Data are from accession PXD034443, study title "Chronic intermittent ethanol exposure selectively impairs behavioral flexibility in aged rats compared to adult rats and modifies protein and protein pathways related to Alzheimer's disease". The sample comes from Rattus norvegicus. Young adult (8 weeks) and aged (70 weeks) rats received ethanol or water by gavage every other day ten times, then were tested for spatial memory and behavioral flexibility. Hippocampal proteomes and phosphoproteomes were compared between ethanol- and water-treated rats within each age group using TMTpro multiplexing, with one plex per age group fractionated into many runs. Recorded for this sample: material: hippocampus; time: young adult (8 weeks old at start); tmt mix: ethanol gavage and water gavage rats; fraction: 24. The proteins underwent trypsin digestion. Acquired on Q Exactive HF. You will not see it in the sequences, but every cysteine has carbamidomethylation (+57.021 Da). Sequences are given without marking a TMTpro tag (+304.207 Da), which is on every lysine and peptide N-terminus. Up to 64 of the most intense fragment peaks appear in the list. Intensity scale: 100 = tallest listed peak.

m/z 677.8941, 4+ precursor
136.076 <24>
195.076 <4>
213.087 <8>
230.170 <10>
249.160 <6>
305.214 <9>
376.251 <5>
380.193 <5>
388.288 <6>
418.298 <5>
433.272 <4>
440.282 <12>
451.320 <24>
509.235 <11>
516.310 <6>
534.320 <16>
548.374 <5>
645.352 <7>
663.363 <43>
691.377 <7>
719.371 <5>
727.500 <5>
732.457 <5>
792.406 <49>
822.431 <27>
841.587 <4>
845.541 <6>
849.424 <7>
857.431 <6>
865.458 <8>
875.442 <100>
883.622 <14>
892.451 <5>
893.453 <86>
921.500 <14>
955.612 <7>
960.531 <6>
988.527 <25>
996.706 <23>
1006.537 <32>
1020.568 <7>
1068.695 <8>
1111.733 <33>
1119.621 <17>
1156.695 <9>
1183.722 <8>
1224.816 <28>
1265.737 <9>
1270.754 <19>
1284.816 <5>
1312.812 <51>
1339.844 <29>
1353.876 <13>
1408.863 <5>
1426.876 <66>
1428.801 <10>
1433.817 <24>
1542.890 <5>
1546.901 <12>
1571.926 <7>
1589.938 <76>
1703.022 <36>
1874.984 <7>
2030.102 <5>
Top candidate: AGTEETILYSDIDLKK (almost certain)
Modified residues: only the fixed ones; Formula: C103[13C]21H205N21[15N]6O38; Monoisotopic mass: 2707.5465 Da; Backbone bonds with an ion: 15 of 15; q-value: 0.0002; Source protein: Omega-amidase NIT2 (Nit2, Q497B0); Taxon: Rattus norvegicus; Observed mass: 2707.547 Da
Fragment assignments: 136.076 is immonium Y, 305.214 is whole tag, 376.251 is b1, 433.272 is b2, 451.320 is y1, 516.310 is b3-H2O, 534.320 is b3, 645.352 is b4-H2O, 663.363 is b4, 792.406 is b5, 865.458 is a6, 875.442 is b6-H2O, 883.622 is y2, 893.453 is b6, 988.527 is b7-H2O, 996.706 is y3, 1006.537 is b7, 1111.733 is y4, 1119.621 is b8, 1224.816 is y5, 1339.844 is y6, 1408.863 is y7-H2O, 1426.876 is y7, 1571.926 is y8-H2O, 1589.938 is y8, 1703.022 is y9